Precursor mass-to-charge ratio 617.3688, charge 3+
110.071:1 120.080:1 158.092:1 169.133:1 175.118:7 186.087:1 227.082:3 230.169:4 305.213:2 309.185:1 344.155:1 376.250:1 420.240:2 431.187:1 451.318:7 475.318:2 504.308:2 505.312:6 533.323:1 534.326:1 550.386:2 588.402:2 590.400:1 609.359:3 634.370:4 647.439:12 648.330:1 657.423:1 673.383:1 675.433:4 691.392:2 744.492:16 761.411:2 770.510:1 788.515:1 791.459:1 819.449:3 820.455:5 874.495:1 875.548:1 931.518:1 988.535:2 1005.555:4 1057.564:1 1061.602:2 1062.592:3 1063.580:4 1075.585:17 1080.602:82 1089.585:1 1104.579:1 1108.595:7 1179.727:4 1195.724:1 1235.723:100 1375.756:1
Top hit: (tmtpro)-DLTGQVSTPPVK(tmtpro) (confidence 0.99)
Formula: C70[13C]14H142N16[15N]4O25 | Calculated monoisotopic mass: 1849.0806 Da | Mass error: +2.1 ppm | Matched intensity: 17% | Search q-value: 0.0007 | From protein: Microtubule-associated protein 1B (Map1b, P15205) | Protein's organism: Rattus norvegicus | Neutral mass: 1849.085 Da
Peak labels: whole tag = 305.213, b1 = 420.240, y1 = 451.318, b2 = 533.323, y2 = 550.386, b3 = 634.370, y3 = 647.439, b4-H2O = 673.383, b4 = 691.392, y4 = 744.492, a5 = 791.459, b5 = 819.449, b7 = 1005.555

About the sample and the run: Species of origin: Rattus norvegicus. Sample details: material: primary neurons. Proteins were subjected to digestion with trypsin. Instrument used: Orbitrap Exploris 480. Where isotope peaks gave a fragment's charge, it was converted to its singly charged m/z.